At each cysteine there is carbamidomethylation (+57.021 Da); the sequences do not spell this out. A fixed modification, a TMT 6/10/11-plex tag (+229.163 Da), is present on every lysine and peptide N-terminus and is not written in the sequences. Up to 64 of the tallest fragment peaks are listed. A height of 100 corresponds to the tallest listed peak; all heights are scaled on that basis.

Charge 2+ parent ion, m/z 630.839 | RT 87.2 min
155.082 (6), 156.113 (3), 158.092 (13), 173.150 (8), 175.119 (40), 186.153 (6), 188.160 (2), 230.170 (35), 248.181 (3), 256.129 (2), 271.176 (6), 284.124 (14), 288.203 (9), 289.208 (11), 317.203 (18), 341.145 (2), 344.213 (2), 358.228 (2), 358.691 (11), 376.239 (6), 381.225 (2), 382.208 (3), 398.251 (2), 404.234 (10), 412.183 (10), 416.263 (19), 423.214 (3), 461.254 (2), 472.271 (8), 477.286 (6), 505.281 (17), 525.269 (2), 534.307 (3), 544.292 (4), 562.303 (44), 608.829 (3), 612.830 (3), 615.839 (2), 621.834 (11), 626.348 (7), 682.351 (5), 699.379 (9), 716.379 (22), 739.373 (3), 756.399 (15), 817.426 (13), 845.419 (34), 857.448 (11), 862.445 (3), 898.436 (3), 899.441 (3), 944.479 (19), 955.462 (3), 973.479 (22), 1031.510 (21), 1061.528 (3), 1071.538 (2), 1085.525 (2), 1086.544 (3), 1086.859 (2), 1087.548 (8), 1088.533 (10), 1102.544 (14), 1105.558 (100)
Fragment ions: 175.119 = y1 | 288.203 = y2 | 416.263 = y3 | 699.379 = y6 | 756.399 = y7 | 857.448 = y8 | 944.479 = y9 | 317.203 = b1 | 404.234 = b2 | 505.281 = b3 | 562.303 = b4 | 716.379 = b6 | 845.419 = b7 | 973.479 = b8 | 158.092 = y1-17 | 271.176 = y2-17 | 398.251 = y3-18 | 682.351 = y6-17 | 739.373 = y7-17 | 544.292 = b4-18 | 955.462 = b8-18 | 289.208 = a1 | 376.239 = a2 | 477.286 = a3 | 534.307 = a4 | 817.426 = a7 | 621.834 = precursor-18^2 | 155.082 = int GP | 256.129 = int TGP | 284.124 = int PGE | 341.145 = int GPGE | 412.183 = int PGEQ | 525.269 = int PGEQL | 230.170 = cleaved tag
Proposed peptide: SSTGPGEQLR 0.99
Molecular formula: C49[13C]4H90N15[15N]O19
Calculated monoisotopic mass: 1259.6673 Da
Bond coverage: 8 of 9
Species: Homo sapiens
Observed mass: 1259.663 Da

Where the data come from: Sample organism: Homo sapiens. Sample conditions: material: lung tissue; clinical group: never-smoker lung adenocarcinoma without EGFR or ALK alteration; extract: tryptic peptides, high-pH reversed-phase fraction, global proteome; fraction: 17. Digestion protease: trypsin. Fragmentation by HCD; spectra measured on Q Exactive.